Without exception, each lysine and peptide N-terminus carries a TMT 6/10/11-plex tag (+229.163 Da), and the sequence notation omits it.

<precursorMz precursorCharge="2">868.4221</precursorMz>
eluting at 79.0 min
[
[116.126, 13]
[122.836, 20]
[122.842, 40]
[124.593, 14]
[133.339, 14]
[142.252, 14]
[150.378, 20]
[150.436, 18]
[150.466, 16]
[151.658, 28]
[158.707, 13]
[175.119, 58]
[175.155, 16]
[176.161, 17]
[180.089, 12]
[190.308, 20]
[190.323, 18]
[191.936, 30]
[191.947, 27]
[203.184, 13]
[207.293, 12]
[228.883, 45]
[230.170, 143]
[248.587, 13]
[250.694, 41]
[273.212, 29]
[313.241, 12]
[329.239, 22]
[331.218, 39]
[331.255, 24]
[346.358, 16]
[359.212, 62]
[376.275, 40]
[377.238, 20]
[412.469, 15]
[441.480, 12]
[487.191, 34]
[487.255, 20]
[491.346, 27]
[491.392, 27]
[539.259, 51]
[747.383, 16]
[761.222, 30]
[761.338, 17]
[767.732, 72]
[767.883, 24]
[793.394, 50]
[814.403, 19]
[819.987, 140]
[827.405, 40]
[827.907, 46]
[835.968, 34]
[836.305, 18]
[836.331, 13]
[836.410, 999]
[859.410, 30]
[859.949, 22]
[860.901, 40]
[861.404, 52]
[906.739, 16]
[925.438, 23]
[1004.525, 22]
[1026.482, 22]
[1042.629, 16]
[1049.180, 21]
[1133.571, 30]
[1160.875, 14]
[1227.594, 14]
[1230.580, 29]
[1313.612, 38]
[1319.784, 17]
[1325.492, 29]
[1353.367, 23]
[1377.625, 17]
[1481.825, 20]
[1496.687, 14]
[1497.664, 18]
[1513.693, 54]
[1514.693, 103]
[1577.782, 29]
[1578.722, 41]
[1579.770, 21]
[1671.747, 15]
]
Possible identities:
#1 EM(+15.99)GFTSGIENYSR, probability 90%
Cleavages seen: 6 of 12
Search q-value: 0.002
Source protein: UvrABC system protein B (uvrB, A0AAX0K4U5)
Position in protein: 304-316
Protein's organism: Lacticaseibacillus rhamnosus
Measured neutral mass: 1734.830 Da
Peak assignments: 175.12 (y1) | 539.26 (y4) | 925.44 (y8) | 1026.48 (y9) | 1230.58 (y11) | 1377.63 (y12) | 359.21 (b1) | 1313.61 (y12-CH4SO) | 747.38 (b5-CH4SO) | 1004.53 (b8-CH4SO) | 1133.57 (b9-CH4SO) | 331.22 (a1) | 836.41 (parent-CH4SO++) | 859.41 (parent-H2O++) | 230.17 (intact tag)

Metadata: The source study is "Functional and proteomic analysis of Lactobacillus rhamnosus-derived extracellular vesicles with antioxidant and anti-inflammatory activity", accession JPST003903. In terms of species, the sample is from Lacticaseibacillus rhamnosus. The sample: strain: BS-Pro-8 (KCTC 15876BP); material: bacterial vesicles (extracellular vesicles and cell-derived vesicles, pooled); method: TMT 6-plex, nano-LC C18, Orbitrap Exploris 480; tmt channels: extracellular vesicles and cell-derived vesicles. Enzyme: trypsin. Fragmentation technique: HCD.